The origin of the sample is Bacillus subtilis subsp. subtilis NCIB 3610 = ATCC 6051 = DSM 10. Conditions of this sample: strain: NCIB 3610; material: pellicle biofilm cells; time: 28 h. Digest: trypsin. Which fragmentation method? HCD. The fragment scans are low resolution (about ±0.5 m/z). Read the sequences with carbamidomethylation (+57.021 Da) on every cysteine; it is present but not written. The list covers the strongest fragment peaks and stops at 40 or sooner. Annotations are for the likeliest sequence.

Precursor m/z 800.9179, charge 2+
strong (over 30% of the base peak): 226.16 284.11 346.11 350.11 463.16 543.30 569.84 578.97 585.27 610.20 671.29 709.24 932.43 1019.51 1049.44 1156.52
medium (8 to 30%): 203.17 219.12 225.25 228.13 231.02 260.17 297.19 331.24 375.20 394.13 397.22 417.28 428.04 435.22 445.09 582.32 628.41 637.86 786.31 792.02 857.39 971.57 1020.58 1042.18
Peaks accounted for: y7 at 932.43; y8 +S at 1019.51; y9 +H at 1156.52; y9 2+ at 578.97; y10 2+ +V at 628.41; b2 +VM at 231.02; b3 +D at 346.11; b4 +V at 445.09; b5 +H at 582.32; a2 at 203.17; a4 at 417.28; prec-H2O 2+ at 792.02; y8 iso1 at 1020.58
Putative peptide: VMDVHSFQQLLQR (probable, 90%)
Molecular formula: C70H113N21O20S
Theoretical neutral mass: 1599.8191 Da
Explained intensity: 33%
Bond coverage: 5 of 12
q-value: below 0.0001
Protein's organism: Bacillus subtilis